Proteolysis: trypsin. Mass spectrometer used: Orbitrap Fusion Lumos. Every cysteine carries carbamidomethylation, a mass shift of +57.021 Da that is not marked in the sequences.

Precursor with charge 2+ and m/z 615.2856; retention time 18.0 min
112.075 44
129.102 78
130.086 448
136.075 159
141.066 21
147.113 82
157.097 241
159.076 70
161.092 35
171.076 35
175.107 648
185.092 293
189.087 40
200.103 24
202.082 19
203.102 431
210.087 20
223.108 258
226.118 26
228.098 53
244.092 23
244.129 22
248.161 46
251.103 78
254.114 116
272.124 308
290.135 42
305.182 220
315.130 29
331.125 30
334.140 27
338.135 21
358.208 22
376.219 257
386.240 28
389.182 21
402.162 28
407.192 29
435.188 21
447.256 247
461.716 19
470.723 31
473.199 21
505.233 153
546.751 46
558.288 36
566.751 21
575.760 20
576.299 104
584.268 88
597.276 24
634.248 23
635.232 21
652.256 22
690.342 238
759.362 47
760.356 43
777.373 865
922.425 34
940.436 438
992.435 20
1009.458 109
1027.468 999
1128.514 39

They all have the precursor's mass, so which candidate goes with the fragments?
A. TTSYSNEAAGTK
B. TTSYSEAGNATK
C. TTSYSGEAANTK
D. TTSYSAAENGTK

Candidate A. Count the b and y ions that match: 14 for A, 10 for B, 10 for C and 11 for D.

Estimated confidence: very high, 99%
Peak annotations: 129.102 y1-H2O+, 130.086 y1-NH3+, 136.075 Imm-Y, 141.066 internal GT-H2O, 147.113 y1+, 159.076 internal GT, 161.092 internal TS-CO, 171.076 internal TS-H2O, 175.107 a2+, 185.092 b2-H2O+, 189.087 internal TS, 200.103 internal AAG, 202.082 internal SN, 203.102 b2+, 223.108 internal SY-CO, 244.092 internal NE, 248.161 y2+, 251.103 internal SY, 272.124 b3-H2O+, 290.135 b3+, 305.182 y3+, 315.130 internal NEA, 331.125 internal SNE, 338.135 internal SYS, 358.208 y4-H2O+, 376.219 y4+, 402.162 internal SNEA, 435.188 b4-H2O+, 447.256 y5+, 461.716 y9-H2O++, 470.723 y9++, 505.233 y10-H2O++, 558.288 y6-H2O+, 576.299 y6+, 690.342 y7+, 759.362 y8-H2O+, 777.373 y8+, 922.425 y9-H2O+, 940.436 y9+, 1009.458 y10-H2O+, 1027.468 y10+, 1128.514 y11+